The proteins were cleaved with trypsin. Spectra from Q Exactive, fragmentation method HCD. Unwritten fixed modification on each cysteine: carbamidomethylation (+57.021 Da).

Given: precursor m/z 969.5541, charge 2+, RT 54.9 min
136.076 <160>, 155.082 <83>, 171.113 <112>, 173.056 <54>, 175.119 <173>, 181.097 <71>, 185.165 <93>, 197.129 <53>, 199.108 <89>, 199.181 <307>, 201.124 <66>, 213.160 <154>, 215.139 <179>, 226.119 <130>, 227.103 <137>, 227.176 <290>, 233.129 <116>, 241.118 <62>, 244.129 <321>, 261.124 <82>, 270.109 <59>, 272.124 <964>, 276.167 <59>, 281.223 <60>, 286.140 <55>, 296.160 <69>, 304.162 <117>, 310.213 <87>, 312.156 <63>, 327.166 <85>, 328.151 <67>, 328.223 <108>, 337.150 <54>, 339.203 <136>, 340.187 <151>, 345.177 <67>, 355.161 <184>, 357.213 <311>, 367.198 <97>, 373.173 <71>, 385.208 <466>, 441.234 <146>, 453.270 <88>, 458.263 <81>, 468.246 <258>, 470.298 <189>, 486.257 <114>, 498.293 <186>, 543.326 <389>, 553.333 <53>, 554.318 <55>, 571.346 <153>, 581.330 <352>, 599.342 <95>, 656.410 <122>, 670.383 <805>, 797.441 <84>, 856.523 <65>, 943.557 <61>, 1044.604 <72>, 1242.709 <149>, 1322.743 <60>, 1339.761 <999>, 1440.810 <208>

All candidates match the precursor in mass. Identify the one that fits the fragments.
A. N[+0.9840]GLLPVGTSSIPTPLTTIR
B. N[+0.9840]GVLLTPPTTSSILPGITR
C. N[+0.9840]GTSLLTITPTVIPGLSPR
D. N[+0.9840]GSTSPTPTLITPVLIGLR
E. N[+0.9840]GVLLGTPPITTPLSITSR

The answer is B, N[+0.9840]GVLLTPPTTSSILPGITR.

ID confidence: 0.98
Assigned peaks: y1 +R 175.119, y2 +T 276.167, y5 +PGI 543.326, y6 +L 656.410, y8 +SI 856.523, y9 +S 943.557, y10 +T 1044.604, y12 +PT 1242.709, y13 +P 1339.761, y13++ 670.383, y14 +T 1440.810, b2 +N[+0.9840]G 173.056, b3 +V 272.124, b4 +L 385.208, b5 +L 498.293, b6 +T 599.342, y13-NH3 1322.743, b4-H2O 367.198, b6-H2O 581.330, a3 244.129, a4 357.213, a5 470.298, a6 571.346, int. PG 155.082, int. GI 171.113, int. TP-H2O 181.097, int. VL-CO 185.165, int. LT-H2O 197.129, int. TP 199.108, int. LL-CO 199.181, int. SI 201.124, int. VL 213.160, int. LT 215.139, int. LL 227.176, int. TPP 296.160, int. LLT-H2O 310.213, int. LLT 328.223